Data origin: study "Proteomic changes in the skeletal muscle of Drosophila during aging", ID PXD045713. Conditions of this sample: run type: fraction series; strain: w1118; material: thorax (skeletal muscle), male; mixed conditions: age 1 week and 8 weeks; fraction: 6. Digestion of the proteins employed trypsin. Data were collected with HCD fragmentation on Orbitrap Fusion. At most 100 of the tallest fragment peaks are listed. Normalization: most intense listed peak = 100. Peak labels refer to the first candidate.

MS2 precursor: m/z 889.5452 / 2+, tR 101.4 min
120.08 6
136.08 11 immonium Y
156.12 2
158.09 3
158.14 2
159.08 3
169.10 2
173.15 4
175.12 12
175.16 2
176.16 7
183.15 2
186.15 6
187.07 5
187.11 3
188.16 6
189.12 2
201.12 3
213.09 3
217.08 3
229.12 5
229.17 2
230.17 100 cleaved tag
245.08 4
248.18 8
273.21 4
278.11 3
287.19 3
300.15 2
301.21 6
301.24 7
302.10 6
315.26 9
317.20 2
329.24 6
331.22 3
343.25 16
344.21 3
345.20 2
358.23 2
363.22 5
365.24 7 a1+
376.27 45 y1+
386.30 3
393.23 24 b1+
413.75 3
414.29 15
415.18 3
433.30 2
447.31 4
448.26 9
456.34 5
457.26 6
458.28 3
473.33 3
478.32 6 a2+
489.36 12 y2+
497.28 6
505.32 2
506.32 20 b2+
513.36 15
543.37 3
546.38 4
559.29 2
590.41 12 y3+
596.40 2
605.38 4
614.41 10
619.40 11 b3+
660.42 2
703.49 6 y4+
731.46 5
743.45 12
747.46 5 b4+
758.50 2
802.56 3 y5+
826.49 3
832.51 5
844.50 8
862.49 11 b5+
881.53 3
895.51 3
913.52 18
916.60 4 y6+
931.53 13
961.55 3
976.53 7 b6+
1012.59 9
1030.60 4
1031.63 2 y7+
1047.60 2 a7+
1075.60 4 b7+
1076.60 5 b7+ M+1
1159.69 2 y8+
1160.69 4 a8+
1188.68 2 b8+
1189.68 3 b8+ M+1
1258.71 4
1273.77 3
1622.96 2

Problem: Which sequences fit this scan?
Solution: (tmt)-YIIQDNVLTIK(tmt)
Conf.: very high, 99%

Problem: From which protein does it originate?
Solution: Contactin (Cont, Q9VN14), residues 711 to 721; the same sequence is also encoded elsewhere (other genes: 1).

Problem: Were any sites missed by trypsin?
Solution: Zero missed sites.

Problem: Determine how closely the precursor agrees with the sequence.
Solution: Calculated m/z: 889.5450; error: +0.2 ppm.